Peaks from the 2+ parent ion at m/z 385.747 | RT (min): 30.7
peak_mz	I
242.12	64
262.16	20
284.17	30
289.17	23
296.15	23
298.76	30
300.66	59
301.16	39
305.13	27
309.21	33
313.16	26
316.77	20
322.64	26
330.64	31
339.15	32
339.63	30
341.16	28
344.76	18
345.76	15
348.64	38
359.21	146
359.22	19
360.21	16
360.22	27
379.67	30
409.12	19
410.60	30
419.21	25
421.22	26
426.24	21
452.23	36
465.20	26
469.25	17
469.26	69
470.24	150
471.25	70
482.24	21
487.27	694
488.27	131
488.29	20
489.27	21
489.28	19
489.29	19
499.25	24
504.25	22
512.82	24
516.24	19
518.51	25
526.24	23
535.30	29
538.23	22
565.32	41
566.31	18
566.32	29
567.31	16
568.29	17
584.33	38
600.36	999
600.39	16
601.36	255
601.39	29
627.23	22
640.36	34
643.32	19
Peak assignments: {"y3 +ALR": 359.21, "y4 +Q": 487.27, "y5 +L": 600.36, "b3 +GLL": 284.17, "y4-NH3": 470.24, "y4 isotope": 488.27}
Suggested sequence: GLLQALR
Conf.: 0.45
Alternative assignments: VALQALR, probability 0.30
More than one peptide fits the precursor and some of the fragments.
Measured neutral mass: 769.479 Da

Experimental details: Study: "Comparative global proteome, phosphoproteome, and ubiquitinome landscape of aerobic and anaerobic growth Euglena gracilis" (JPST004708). Origin (species): Euglena gracilis. Experimental condition: strain: NIES-48; material: cells; treatment: aerobic; medium: nitrogen-free modified Cramer-Myers medium pH 3.5; extract: K-epsilon-GG ubiquitin remnant peptide enrichment; method: timsTOF HT, 60 min gradient, DDA. Digestion enzyme: trypsin. Low-resolution MS/MS; allow 0.5 m/z on fragment masses.